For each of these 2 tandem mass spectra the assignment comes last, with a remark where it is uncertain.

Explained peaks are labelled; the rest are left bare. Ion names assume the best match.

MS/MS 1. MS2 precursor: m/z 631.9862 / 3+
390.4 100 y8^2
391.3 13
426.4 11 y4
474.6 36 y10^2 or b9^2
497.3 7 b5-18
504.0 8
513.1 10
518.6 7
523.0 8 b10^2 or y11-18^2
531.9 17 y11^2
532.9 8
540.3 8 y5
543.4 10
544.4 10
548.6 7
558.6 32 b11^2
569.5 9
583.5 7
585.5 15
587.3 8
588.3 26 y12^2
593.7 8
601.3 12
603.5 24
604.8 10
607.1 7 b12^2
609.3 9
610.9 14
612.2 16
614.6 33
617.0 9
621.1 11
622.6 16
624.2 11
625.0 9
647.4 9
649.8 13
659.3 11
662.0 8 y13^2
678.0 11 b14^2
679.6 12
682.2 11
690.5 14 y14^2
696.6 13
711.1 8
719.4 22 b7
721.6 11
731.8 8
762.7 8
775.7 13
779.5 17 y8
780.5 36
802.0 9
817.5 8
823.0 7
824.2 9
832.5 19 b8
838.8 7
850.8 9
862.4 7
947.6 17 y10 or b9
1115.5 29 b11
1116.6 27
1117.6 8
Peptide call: AQESVGFLDPAPAANPGPR [0.99]
Calculated mass: 1892.9381 Da | Cleavages seen: 8 of 18 | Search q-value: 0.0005 | Protein: Mitogen-activated protein kinase-binding protein 1 (MAPKBP1, O60336)

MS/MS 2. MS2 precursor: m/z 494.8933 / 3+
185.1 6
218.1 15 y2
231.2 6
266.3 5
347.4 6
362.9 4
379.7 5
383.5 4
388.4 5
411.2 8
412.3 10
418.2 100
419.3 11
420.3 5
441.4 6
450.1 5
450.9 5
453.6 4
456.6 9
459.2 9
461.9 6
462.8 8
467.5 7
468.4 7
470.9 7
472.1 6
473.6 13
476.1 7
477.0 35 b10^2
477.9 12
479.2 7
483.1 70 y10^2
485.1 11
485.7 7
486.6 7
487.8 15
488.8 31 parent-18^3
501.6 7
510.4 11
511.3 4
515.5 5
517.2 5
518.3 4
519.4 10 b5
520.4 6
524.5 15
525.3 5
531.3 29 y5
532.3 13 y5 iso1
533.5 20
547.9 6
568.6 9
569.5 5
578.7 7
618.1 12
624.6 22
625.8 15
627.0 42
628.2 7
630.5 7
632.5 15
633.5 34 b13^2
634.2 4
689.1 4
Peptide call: TRSSSSSSDGSPEAK [0.80]

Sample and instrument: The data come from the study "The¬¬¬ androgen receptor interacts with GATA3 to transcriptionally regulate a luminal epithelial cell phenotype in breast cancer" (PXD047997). The biological material was derived from Homo sapiens. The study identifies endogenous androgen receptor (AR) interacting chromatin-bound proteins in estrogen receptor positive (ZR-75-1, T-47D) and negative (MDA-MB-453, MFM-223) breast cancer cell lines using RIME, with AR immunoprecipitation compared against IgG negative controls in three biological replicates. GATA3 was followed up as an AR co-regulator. Protease for the digest: trypsin. MS2 spectra: CID, acquired on LTQ Orbitrap Velos. Fragment masses are of low resolution, good to about 0.5 m/z.